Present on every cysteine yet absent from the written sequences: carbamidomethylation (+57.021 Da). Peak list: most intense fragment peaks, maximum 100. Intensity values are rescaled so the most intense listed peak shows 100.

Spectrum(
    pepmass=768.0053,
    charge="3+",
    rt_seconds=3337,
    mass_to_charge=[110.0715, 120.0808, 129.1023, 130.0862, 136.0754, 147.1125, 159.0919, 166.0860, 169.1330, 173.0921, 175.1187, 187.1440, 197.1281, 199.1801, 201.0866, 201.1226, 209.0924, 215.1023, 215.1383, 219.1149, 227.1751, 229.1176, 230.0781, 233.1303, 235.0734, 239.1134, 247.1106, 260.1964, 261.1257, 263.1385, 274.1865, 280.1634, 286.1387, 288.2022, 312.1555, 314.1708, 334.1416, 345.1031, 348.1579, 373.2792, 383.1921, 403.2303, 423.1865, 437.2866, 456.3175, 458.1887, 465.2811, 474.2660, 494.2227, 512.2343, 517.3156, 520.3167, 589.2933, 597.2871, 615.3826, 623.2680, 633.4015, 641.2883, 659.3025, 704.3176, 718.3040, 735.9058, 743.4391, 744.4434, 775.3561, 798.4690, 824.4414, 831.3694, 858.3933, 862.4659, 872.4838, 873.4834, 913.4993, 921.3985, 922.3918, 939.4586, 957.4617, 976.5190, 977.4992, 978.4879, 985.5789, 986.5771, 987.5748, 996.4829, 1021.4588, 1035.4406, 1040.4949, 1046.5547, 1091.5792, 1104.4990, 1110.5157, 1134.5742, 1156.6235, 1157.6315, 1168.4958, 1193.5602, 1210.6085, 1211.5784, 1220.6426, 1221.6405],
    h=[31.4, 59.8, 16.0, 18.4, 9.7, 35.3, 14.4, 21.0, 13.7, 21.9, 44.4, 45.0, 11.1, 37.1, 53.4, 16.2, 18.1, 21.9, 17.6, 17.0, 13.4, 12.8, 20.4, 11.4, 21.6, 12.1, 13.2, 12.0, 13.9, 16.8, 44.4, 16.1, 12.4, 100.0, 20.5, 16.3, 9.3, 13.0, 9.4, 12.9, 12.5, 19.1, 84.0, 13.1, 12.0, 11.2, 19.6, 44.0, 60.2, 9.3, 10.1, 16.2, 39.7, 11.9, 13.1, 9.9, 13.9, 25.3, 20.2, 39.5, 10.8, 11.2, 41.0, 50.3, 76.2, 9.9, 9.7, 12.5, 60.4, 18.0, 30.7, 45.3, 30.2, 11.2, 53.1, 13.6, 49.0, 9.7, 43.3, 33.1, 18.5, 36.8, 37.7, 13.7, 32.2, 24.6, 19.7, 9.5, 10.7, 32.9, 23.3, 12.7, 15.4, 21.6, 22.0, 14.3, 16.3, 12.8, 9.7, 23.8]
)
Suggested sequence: EPVDAFFDNVM(ox)VM(ox)ADDAEVR
ID confidence: 0.99
Molecular formula: C98H148N24O36S2; Calculated monoisotopic mass: 2300.9929 Da; Error: +0.5 ppm; Explained intensity: 38%; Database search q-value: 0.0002; Order not fixed by the main ion series: E1-A5, F7-D8
Fragment ions:
y1: 175.1187
y2: 274.1865
y3: 403.2303
y4: 474.2660
y5: 589.2933
y6: 704.3176
y7: 775.3561
y8: 922.3918
y9: 1021.4588
y10: 1168.4958
b5: 512.2343
b6: 659.3025
b8: 921.3985
b9: 1035.4406
y8-CH4SO: 858.3933
y9-CH4SO: 957.4617
y10-CH4SO: 1104.4990
b2-H2O: 209.0924
b4-H2O: 423.1865
b5-H2O: 494.2227
b6-H2O: 641.2883
internal VDA: 286.1387
internal PVD: 312.1555
internal DAF: 334.1416
internal PVDA: 383.1921
imm F: 120.0808

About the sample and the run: Proteins were proteolysed with trypsin. Spectra were recorded on Q Exactive using HCD fragmentation.